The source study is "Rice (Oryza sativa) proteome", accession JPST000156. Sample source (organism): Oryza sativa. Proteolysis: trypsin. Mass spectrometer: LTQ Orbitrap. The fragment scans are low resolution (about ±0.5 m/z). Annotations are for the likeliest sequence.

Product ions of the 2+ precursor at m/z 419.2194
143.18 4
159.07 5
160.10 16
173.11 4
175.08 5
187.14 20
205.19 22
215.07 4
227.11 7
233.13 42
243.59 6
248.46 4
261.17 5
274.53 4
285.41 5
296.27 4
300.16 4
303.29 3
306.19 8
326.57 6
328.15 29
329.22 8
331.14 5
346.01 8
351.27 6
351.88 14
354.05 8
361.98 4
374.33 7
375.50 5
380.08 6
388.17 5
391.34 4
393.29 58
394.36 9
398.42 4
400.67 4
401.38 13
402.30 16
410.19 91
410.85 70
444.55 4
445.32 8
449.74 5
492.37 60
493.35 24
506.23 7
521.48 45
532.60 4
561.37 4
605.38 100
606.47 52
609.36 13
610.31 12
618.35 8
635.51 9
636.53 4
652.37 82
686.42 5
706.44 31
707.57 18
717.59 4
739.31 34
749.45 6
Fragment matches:
- y1, 175.08
- y2, 306.19
- y3, 393.29
- y4, 492.37
- y5, 605.38
- y6, 706.44
- b2, 233.13
- b4, 445.32
- b2-H2O, 215.07
- b3-H2O, 328.15
- a2, 205.19
- p-H2O(2+), 410.19
- y3+i, 394.36
- y4+i, 493.35
- y5+i, 606.47
- y6+i, 707.57
Putative IDs:
* MTLVSMR - 99%
PTMs: none
Calculated monoisotopic mass: 836.4248 Da
Share of listed intensity explained: 52%
Cleavages seen: 6 of 6
Observed mass: 836.424 Da